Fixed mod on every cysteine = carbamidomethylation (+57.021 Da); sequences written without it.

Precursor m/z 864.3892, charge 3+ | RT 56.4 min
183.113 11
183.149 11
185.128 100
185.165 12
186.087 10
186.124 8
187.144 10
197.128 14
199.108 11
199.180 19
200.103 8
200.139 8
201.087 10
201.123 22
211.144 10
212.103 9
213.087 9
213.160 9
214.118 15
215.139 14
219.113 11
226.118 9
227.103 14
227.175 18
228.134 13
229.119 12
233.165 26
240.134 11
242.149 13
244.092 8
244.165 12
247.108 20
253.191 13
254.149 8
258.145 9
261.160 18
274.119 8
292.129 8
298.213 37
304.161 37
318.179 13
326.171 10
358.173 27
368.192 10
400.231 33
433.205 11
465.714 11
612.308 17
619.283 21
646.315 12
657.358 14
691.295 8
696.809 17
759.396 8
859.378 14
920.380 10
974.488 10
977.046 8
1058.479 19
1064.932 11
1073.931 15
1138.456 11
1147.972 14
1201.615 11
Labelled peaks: 304.161: y2 +ER; 433.205: y3 +E; 619.283: y4 +W; 696.809: y10^2+; 920.380: y14^2+; 1073.931: y17^2+ +GSY; 185.128: b2 +IA; 298.213: b3 +L; 1064.932: y17-H2O^2+; 1138.456: y18-H2O^2+; 274.119: internal FGS-H2O; 292.129: internal FGS; 318.179: internal LFG
Putative IDs:
- IALFGSYGW(diox)GDGQWMRDWEER (confidence 0.35)

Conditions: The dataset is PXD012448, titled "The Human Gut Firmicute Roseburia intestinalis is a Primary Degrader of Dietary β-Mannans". Source organism: Roseburia intestinalis L1-82. Conditions of this sample: strain: L1-82; genome: PRJNA30005; medium: YCFA with 0.5% glucose; time: mid-exponential phase. Cleaved with trypsin. Setup: Q Exactive, HCD.